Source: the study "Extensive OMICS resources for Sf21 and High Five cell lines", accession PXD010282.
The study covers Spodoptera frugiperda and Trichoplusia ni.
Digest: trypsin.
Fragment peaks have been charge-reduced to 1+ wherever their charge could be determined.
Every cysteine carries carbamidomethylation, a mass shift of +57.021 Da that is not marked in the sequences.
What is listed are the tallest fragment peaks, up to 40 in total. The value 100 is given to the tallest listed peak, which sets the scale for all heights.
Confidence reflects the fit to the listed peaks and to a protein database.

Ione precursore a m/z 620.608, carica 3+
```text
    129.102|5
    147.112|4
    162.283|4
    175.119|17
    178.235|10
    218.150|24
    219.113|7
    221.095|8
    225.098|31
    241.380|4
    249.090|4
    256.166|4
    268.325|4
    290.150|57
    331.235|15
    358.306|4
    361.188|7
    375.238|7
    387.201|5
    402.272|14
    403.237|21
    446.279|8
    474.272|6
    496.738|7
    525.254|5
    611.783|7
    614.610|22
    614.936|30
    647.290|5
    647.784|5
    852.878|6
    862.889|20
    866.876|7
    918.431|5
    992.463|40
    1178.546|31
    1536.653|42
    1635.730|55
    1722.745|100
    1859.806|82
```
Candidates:
1. HSVNEDENNMFRPDR	0.99
Molecular formula: C75H114N26O28S; Bonds covered: 9 of 14; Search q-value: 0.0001; Source protein: NOL1/NOP2/Sun domain family member 4 (LOC113499482, A0A7E5W576); Organism: Trichoplusia ni; Measured neutral mass: 1858.802 Da; Order not shown by the fragments: N4-E5, N8-R12
Fragment annotation:
175.119 y(1)
290.150 y(2)
387.201 y(3)
525.254 y(8)++
1178.546 y(9)
647.290 y(10)++
1536.653 y(12)
1635.730 y(13)
1722.745 y(14)
225.098 b(2)
918.431 y(7)-NH3
852.878 y(14)-H2O++
614.610 parent-H2O+++
614.936 parent-NH3+++